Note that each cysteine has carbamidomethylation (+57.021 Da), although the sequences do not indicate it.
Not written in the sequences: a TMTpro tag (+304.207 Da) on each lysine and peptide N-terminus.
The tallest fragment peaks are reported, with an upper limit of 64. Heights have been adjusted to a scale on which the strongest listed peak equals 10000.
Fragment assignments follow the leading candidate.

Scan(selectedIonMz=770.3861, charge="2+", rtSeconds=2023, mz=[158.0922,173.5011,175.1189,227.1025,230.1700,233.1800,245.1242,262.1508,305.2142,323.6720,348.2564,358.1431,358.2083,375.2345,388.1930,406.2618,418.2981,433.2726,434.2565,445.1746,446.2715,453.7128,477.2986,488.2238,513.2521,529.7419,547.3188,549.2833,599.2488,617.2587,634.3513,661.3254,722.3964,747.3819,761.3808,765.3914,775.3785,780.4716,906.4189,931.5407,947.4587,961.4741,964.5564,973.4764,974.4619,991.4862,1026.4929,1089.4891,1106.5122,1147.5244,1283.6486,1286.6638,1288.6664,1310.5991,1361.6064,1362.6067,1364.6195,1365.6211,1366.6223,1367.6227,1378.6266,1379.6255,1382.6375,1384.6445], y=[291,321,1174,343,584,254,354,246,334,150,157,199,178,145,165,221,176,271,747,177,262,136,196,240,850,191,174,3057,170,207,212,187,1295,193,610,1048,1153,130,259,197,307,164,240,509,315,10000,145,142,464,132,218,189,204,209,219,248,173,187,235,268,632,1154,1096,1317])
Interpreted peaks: 991.49 = y9, 549.28 = b2, 175.12 = y1, 775.38 = b4, 765.39 = y7, 434.26 = b1, 761.38 = p-H2O^2+, 973.48 = y9-H2O, 1106.51 = y10, 245.12 = y2-NH3, 227.10 = internal PE, 305.21 = whole tag, 974.46 = y9-NH3, 158.09 = y1-NH3, 446.27 = y4, 906.42 = b5, 262.15 = y2, 406.26 = a1, 634.35 = y6, 617.26 = internal PEMSTA, 358.14 = internal PEM, 747.38 = y7-H2O, 358.21 = y3-NH3, 445.17 = internal PEMS, 547.32 = y5, 375.23 = y3, 1089.49 = y10-NH3, 1147.52 = b8-H2O
Best candidate: EDPEMSTALSR [very strong, 99%]
Elemental formula: C57[13C]7H107N15[15N]2O24S
Calculated mass: 1538.7571 Da
Intensity explained: 64%
Backbone bonds with an ion: 9 of 10
Taxon: Rattus norvegicus
Observed mass: 1538.758 Da
Residues the ladder does not order: P3-E4

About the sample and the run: Organism(s): Rattus norvegicus. Recorded for this sample: material: whole brain. Peptides were produced with trypsin as the protease. Measured on Orbitrap Fusion (HCD).